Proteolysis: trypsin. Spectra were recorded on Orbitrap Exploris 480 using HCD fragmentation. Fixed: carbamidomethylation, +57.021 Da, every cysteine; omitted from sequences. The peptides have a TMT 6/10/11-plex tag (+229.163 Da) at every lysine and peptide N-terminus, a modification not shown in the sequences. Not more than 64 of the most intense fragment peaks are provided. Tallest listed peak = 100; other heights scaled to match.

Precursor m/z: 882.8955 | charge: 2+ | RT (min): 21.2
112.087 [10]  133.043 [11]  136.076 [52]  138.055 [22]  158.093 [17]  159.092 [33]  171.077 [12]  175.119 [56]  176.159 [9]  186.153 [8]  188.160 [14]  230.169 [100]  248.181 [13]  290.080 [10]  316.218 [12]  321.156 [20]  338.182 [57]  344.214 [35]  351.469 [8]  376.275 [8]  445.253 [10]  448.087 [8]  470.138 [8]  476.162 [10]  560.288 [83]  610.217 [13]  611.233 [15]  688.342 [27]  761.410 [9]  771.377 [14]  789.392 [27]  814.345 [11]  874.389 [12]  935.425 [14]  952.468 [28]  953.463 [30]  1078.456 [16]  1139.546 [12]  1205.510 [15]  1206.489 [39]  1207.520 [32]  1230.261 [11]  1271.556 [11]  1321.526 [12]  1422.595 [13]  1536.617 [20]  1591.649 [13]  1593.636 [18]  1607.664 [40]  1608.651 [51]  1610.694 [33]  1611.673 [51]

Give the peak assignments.
175.119 (y1) | 338.182 (y2) | 1205.510 (y8) | 344.214 (b1) | 445.253 (b2) | 560.288 (b3) | 688.342 (b4) | 789.392 (b5) | 952.468 (b6) | 158.093 (y1-NH3) | 321.156 (y2-NH3) | 771.377 (b5-H2O) | 935.425 (b6-NH3) | 316.218 (a1) | 874.389 (p-NH3^2+) | 290.080 (CE internal) | 476.162 (WCE internal) | 112.087 (imm R-NH3) | 133.043 (imm C(cam)) | 136.076 (imm Y) | 159.092 (imm W) | 230.169 (whole tag) | 953.463 (b6 iso1)

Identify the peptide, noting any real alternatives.
NTDQTYWCEYR (almost certain, 99%)

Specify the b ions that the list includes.
b1, b2, b3, b4, b5 and b6.